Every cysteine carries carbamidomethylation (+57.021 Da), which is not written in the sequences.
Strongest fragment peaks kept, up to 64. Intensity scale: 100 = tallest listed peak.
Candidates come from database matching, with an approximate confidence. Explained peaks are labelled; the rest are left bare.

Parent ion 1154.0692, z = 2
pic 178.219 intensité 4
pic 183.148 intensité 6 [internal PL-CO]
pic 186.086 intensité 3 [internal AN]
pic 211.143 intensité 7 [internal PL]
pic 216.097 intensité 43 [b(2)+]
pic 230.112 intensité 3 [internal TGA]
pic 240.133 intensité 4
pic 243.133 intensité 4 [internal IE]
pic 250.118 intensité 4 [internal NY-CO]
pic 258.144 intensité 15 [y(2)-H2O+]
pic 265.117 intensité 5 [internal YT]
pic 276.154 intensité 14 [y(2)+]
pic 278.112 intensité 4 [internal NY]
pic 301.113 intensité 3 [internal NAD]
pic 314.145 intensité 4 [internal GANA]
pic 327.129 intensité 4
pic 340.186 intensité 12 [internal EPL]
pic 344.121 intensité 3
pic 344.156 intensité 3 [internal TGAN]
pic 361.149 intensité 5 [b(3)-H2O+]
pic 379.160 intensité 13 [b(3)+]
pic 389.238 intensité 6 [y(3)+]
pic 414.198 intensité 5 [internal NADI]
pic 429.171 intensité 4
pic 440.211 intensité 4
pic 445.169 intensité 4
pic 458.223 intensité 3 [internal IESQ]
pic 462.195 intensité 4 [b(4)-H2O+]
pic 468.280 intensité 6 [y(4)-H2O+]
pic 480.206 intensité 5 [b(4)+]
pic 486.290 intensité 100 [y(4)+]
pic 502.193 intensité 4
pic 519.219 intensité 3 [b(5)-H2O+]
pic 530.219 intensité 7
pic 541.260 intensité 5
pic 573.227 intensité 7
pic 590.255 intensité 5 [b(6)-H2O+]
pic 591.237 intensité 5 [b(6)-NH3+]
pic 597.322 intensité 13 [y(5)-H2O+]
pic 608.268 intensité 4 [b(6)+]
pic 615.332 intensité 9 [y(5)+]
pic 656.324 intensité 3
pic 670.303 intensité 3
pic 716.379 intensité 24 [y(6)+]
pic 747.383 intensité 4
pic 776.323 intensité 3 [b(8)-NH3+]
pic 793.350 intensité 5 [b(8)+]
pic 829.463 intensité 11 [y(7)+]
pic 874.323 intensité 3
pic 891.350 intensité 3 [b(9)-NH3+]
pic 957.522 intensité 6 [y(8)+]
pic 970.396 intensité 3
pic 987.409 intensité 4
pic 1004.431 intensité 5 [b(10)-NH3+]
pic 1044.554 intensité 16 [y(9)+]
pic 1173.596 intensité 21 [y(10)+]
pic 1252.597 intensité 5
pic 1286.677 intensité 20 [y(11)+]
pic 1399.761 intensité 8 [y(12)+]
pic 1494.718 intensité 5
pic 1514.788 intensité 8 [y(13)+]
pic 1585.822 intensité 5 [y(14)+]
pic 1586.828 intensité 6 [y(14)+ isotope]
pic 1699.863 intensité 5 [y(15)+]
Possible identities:
#1 TNYTGANADIIESQITEPLEK: 99%
Calculated mass: 2306.1278 Da
Bonds covered: 17 of 20
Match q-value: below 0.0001
Protein: Acriflavin resistance protein (Fjoh_2940, A5FFQ9)
Residues: 49-69
Organism: Flavobacterium johnsoniae
Neutral mass: 2306.124 Da
Order not shown by the fragments: T1-N2, G5-A6, E20-K21

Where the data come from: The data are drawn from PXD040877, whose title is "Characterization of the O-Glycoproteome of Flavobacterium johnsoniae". Sampled organism(s): Flavobacterium johnsoniae UW101. Conditions of this sample: strain: UW101; extract: SDS-PAGE gel bands, trypsin digest. Protein digestion was performed with trypsin. Measurements were performed with Orbitrap Fusion Lumos as the instrument.